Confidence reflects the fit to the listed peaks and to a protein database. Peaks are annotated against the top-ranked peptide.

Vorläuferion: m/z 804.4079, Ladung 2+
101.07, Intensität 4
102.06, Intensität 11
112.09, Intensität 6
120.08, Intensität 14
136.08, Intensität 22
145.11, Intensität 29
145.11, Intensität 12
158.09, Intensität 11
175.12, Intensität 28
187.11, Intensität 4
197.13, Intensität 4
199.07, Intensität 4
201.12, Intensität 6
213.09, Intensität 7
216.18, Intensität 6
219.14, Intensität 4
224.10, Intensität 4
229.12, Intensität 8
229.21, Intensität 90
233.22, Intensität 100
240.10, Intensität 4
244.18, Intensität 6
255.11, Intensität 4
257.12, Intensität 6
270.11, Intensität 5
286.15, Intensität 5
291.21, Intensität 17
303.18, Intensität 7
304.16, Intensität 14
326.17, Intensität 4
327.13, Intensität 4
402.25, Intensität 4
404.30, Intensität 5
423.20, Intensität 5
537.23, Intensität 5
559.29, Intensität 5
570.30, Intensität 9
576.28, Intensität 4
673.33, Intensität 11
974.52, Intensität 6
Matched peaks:
| m/z | ion |
|---|---|
| 145.11 | whole tag |
| 175.12 | y1 |
| 304.16 | y2 |
| 102.06 | imm(E) |
| 158.09 | y1-NH3 |
| 570.30 | b5-CH4SO |
| 112.09 | imm(R-NH3) |
| 974.52 | y8 |
| 216.18 | a1 |
| 244.18 | b1 |
| 286.15 | y2-H2O |
Possible identities:
1. (itraq4)-VAGM(ox)DVELTVEER | 0.90
Modifications: an iTRAQ 4-plex tag on the N-terminus and oxidation on M4; Elemental formula: C64[13C]3H114N17[15N]O25S; Calculated monoisotopic mass: 1606.7994 Da; Precursor mass error: +1.1 ppm; Cleavages seen: 4 of 12; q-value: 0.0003; Source protein: 14-3-3 protein epsilon (Ywhae, P62259); Protein positions: 30-42; Protein's organism: Mus musculus

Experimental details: This one is from Mus musculus. Experimental condition: strain: 129S1 background; material: striatal synaptosomes; itraq channels: wild type and Igf2 enhancer knockout striatum pools. The digest was prepared with trypsin. Source instrument: Q Exactive.